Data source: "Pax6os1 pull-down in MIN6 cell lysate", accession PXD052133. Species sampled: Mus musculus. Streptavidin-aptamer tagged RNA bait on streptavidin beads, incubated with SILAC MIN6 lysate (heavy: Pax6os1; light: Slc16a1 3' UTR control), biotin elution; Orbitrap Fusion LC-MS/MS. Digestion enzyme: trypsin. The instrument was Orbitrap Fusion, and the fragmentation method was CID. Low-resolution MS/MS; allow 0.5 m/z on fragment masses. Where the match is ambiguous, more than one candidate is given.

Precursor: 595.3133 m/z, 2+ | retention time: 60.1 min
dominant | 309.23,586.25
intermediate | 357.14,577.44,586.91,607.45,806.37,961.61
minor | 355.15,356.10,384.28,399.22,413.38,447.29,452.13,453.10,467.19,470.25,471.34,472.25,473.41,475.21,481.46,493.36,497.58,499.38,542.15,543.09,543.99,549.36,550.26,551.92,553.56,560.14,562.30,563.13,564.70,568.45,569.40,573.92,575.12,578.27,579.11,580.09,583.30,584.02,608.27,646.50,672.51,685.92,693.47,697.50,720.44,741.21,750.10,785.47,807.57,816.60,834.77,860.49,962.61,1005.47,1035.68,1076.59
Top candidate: LDTYEALTQK[Label:13C(6)15N(2)]
Confidence in the match: confident
Modifications: a heavy SILAC label on K10; Formula: C46[13C]6H84N10[15N]2O19; Calculated mass: 1188.6118 Da; Mass error: +0.2 ppm; Matched intensity: 34%; Cleavages seen: 8 of 9; Protein match: Transferrin receptor protein 1 (Tfrc, Q62351); Measured neutral mass: 1188.612 Da
Fragment annotation: 384.28 y3, 475.21 b4-H2O, 493.36 b4, 568.45 y5, 569.40 y5 iso1, 586.25 precursor-H2O(2+), 693.47 b6, 697.50 y6, 806.37 b7, 807.57 b7 iso1, 860.49 y7, 961.61 y8, 962.61 y8 iso1, 1035.68 b9, 1076.59 y9